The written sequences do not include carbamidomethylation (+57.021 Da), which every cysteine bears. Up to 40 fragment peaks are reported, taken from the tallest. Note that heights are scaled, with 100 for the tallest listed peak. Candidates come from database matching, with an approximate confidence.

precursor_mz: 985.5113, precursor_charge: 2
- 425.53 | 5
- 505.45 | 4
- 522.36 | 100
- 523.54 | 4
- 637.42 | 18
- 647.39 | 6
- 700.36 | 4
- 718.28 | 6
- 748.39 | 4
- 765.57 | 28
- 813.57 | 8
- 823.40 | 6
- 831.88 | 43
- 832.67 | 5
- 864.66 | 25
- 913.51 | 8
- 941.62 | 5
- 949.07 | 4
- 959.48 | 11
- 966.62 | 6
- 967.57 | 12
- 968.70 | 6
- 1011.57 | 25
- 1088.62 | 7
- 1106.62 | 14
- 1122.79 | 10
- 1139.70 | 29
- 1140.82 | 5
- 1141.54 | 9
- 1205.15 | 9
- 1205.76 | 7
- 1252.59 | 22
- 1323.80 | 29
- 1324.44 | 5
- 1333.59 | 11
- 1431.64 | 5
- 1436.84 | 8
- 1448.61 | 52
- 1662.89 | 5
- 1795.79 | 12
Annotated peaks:
425.53	y3 +HIR
522.36	y4 +P
637.42	y5 +D
765.57	y6 +Q
864.66	y7 +V
1011.57	y8 +F
1139.70	y9 +Q
1252.59	y10 +L
1323.80	y11 +A
1436.84	y12 +I
1662.89	y14 +PE
831.88	y14^2+
913.51	y15^2+ +Y
647.39	b6
718.28	b7 +A
959.48	b9 +LQ
1106.62	b10 +F
1205.76	b11 +V
1333.59	b12 +Q
1448.61	b13 +D
1795.79	b16 +PHI
505.45	y4-17
748.39	y6-17
1122.79	y9-17
700.36	b7-18
813.57	b8-18
941.62	b9-18
1088.62	b10-18
1431.64	b13-17
523.54	y4 iso1
1140.82	y9 iso1
Sequences that fit:
1. SGYPEIALQFVQDPHIR (secure)
Precursor error: +1.2 ppm
Protein: Coatomer subunit alpha (COP1, P53622)
Protein's organism: Saccharomyces cerevisiae
Observed mass: 1969.008 Da
Residues whose order the peaks leave open: S1-G2, P4-E5, H15-I16

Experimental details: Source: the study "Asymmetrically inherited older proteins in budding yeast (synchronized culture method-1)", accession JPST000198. The sample comes from Saccharomyces cerevisiae. The sample: material: mother cells; treatment: alpha-factor synchronization; time: one cell cycle after G1 release; fraction: fraction 9. Enzyme used for proteolysis: trypsin. Measured on LTQ Orbitrap. Fragment masses are of low resolution, good to about 0.5 m/z.